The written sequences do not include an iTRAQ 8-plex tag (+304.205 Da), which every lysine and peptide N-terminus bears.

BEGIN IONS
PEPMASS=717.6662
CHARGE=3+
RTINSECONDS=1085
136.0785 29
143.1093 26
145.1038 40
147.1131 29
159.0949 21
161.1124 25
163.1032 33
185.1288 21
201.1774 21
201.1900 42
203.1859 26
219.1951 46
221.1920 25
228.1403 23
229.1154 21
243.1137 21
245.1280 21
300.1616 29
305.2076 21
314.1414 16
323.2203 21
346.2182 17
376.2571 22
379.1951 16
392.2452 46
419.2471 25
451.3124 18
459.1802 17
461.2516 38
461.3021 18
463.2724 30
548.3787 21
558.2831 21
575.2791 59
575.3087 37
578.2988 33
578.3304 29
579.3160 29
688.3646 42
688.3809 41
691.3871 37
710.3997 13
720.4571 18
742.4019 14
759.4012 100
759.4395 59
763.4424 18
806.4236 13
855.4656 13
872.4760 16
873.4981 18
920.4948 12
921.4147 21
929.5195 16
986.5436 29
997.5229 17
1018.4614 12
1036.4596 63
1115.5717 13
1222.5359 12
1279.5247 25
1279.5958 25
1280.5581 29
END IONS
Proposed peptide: SADLDDDEGGLALNAQSR (prob. 99%)
Mods: only the fixed ones
Formula: C80[13C]7H143N26[15N]O36
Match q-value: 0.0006
Observed mass: 2149.977 Da
Order not fixed by the main ion series: A2-D3, G10-L11, A15-R18
Assignments: y4 (461.2516); y5 (575.2791); y6 (688.3809); y7 (759.4012); y9 (929.5195); y10 (986.5436); y11 (1115.5717); y11(2+) (558.2831); b1 (392.2452); b3 (578.2988); b4 (691.3871); b5 (806.4236); b7 (1036.4596); b9 (1222.5359); y2-NH3 (245.1280); y8-NH3 (855.4656); b7-H2O (1018.4614)

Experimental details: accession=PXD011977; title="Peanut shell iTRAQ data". Organism of origin: Arachis hypogaea. Enzyme used for proteolysis: trypsin. The instrument was TripleTOF 5600.